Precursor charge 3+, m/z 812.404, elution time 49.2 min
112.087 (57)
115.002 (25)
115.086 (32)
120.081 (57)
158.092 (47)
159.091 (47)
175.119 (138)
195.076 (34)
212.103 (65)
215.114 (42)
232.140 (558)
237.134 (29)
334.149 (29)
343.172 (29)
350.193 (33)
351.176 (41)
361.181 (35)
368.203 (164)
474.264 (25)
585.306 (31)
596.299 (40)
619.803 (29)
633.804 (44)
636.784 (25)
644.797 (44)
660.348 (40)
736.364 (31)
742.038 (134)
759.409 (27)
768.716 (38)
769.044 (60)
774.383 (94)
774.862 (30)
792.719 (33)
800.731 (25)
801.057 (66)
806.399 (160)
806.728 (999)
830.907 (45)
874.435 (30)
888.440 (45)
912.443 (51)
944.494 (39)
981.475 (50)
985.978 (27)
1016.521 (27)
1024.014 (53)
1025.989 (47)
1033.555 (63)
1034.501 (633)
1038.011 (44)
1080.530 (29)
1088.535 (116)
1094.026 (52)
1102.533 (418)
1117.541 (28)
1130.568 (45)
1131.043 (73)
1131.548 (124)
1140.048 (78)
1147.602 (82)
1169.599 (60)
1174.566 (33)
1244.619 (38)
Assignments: none
Suggested sequence: unassigned

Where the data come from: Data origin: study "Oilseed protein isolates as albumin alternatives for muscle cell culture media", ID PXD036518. Conditions of this sample: organism: Brassica napus; material: rapeseed protein isolate; extract: alkaline extraction, acid precipitation, soluble at pH 7.2, ultrafiltration 3 kDa. The proteins underwent trypsin digestion. Precursors were fragmented using HCD; instrument: Orbitrap Exploris 480.